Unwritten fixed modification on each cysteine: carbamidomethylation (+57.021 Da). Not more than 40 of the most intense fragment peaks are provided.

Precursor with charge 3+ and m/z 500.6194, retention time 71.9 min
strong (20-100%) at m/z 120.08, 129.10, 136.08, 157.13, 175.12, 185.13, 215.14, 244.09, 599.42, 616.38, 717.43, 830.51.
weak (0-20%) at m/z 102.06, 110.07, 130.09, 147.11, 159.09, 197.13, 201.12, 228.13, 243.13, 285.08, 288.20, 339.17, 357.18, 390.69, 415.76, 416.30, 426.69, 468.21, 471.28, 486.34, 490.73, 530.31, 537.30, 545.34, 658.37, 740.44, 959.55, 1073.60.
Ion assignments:
102.06	imm(E)
157.13	a2+
175.12	y1+
185.13	b2+
197.13	internal-LT-H2O
215.14	internal-LT
228.13	internal-LN
243.13	internal-LE
244.09	internal-NE
339.17	internal-ELN-H2O
357.18	internal-ELN
415.76	y7++
416.30	y3+
471.28	y8-H2O++
537.30	y9++
545.34	y4+
616.38	y5+
658.37	y11++
717.43	y6+
830.51	y7+
959.55	y8+
1073.60	y9+
Sequences that fit:
#1 ALELNELTAELKR, 0.99
Elemental formula: C65H114N18O22; Precursor error: +0.6 ppm; Cleavages seen: 9 of 12; Protein: Oxysterol-binding protein-related protein 7 (OSBPL7, Q9BZF2); Location: 740-752; Observed mass: 1498.836 Da

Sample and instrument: This one is from Homo sapiens. Conditions of this sample: material: kidney tissue; method: LC-MS/MS, Q Exactive HF. Acquired with HCD fragmentation.